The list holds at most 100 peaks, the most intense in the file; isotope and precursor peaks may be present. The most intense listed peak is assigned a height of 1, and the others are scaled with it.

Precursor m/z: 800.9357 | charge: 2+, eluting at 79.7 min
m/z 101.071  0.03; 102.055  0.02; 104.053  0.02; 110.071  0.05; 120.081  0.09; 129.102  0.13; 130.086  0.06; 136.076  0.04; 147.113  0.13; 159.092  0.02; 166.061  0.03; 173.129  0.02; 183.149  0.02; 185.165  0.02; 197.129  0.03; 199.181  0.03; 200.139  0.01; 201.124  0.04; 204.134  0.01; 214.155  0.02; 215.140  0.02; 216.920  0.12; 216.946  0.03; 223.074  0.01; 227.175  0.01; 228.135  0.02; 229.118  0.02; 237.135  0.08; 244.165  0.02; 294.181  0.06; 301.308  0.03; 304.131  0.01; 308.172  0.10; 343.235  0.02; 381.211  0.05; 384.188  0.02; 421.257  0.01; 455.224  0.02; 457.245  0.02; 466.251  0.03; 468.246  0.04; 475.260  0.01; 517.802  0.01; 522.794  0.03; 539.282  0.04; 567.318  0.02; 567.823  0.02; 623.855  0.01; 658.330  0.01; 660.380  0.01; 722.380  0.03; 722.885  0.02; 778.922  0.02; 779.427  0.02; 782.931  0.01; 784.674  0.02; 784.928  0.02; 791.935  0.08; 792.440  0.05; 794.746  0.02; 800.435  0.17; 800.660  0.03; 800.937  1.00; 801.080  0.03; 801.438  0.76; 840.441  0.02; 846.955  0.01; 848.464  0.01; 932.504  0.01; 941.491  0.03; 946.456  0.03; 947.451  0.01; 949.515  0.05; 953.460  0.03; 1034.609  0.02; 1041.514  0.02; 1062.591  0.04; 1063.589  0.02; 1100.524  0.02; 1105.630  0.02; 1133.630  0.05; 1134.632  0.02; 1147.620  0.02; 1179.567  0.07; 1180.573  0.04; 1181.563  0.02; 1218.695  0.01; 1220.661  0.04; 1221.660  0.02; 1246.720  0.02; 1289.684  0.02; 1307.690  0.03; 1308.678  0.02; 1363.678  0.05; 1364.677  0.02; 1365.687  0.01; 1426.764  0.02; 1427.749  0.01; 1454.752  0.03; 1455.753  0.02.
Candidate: ATFRAITSTLASSFK
Assignment confidence: firm
Could also be: none
Monoisotopic mass: 1599.8621 Da
Share of listed intensity explained: 63%
Fragment matches: [(120.081, "immonium F"), (129.102, "y1-H2O"), (130.086, "y1-NH3"), (147.113, "y1"), (294.181, "y2"), (381.211, "y3"), (466.251, "b9-H2O 2+"), (468.246, "y4"), (475.260, "b9 2+"), (522.794, "b10-H2O 2+"), (539.282, "y5"), (567.318, "b11 2+"), (567.823, "b11 2+ M+1"), (660.380, "b6"), (791.935, "parent-H2O 2+"), (792.440, "parent-H2O 2+ M+1"), (800.937, "parent 2+"), (801.438, "parent 2+ M+1"), (840.441, "y8"), (848.464, "b8"), (941.491, "y9"), (949.515, "b9"), (1062.591, "b10"), (1063.589, "b10 M+1"), (1105.630, "a11"), (1133.630, "b11"), (1134.632, "b11 M+1"), (1220.661, "b12"), (1221.660, "b12 M+1"), (1289.684, "b13-H2O"), (1307.690, "b13"), (1426.764, "a14"), (1454.752, "b14"), (1455.753, "b14 M+1")]

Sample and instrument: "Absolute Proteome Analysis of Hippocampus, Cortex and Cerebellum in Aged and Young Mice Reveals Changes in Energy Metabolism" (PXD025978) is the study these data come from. Source species: Mus musculus. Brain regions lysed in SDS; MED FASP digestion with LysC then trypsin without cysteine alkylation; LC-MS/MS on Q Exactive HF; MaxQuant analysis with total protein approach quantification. The sample: strain: C57BL/10J; extract: SDS lysate, MED FASP LysC and trypsin digest. Cleavage enzyme: trypsin. The instrument in this experiment was Q Exactive HF; ions were fragmented by HCD.